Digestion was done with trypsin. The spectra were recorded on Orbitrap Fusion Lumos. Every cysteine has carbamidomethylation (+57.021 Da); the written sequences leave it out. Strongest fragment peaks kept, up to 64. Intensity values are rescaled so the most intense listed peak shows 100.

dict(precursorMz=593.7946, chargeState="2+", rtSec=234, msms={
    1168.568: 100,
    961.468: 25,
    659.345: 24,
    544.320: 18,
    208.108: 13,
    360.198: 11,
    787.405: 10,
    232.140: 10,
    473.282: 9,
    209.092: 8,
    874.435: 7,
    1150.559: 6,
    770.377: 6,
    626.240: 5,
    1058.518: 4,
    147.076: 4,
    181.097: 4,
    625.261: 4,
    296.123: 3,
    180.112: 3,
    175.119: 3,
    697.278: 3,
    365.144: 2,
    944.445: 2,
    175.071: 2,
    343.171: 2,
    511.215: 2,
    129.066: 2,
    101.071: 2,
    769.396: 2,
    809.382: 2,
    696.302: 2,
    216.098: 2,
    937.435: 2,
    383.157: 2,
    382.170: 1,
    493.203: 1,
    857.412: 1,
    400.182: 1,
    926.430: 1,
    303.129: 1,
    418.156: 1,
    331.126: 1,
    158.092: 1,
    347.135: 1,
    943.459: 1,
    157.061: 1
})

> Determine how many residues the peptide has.
It has 11 residues.

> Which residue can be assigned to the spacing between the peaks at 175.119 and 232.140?
The observed gap, 57.021, agrees with the residue mass of glycine (G), 57.021.

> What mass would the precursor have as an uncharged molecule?
Subtract 1.00728 from the m/z and multiply the result by 2: 1185.575 Da.

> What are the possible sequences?
QPSSQDALQGR (confidence 0.99)

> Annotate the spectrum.
ion	m/z
y1	175.119
y2	232.140
y3	360.198
y4	473.282
y5	544.320
y6	659.345
y7	787.405
y8	874.435
y9	961.468
y10	1058.518
b4	400.182
y1-NH3	158.092
y3-NH3	343.171
y7-H2O	769.396
y7-NH3	770.377
y8-NH3	857.412
y9-H2O	943.459
y9-NH3	944.445
b2-H2O	208.108
b2-NH3	209.092
b3-NH3	296.123
b4-H2O	382.170
b4-NH3	383.157
b5-NH3	511.215
b6-H2O	625.261
b6-NH3	626.240
b7-NH3	697.278
b8-H2O	809.382
b9-H2O	937.435
a1	101.071
int(SS-CO)	147.076
int(SS-H2O)	157.061
int(SS)	175.071
int(SQ)	216.098
int(SSQ)	303.129
int(SQD)	331.126
int(SSQD)	418.156

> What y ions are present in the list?
y1, y2, y3, y4, y5, y6, y7, y8, y9 and y10.

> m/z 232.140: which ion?
m/z 232.140 is y2: the last 2 residues (GR), charge 1+.

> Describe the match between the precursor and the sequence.
Calc. m/z 593.7942, error +0.7 ppm.